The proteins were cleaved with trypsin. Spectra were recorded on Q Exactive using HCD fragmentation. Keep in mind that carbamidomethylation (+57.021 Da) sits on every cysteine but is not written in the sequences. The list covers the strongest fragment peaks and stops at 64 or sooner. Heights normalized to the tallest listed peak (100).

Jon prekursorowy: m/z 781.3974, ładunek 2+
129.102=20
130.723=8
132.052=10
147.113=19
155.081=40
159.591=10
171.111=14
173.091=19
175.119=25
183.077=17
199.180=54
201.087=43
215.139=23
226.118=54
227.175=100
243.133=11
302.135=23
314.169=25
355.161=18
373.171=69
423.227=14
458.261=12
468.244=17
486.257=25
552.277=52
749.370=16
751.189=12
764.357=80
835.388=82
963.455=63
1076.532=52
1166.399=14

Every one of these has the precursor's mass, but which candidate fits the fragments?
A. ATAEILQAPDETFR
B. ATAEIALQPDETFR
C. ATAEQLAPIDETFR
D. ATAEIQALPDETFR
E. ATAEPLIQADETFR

(A)
The counts of b and y ions that match are 9 for A, 7 for B, 4 for C, 7 for D and 4 for E.

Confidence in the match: 0.99
Identified fragments: 155.081 [b2-H2O], 173.091 [b2], 175.119 [y1], 183.077 [AE-H2O internal], 199.180 [IL-CO internal], 201.087 [AE internal], 215.139 [EI-CO internal], 226.118 [b3-H2O], 227.175 [IL internal], 243.133 [EI internal], 302.135 [TAE internal], 314.169 [AEI internal], 355.161 [b4-H2O], 373.171 [b4], 458.261 [a5], 468.244 [b5-H2O], 486.257 [b5], 552.277 [y4], 764.357 [y6], 835.388 [y7], 963.455 [y8], 1076.532 [y9]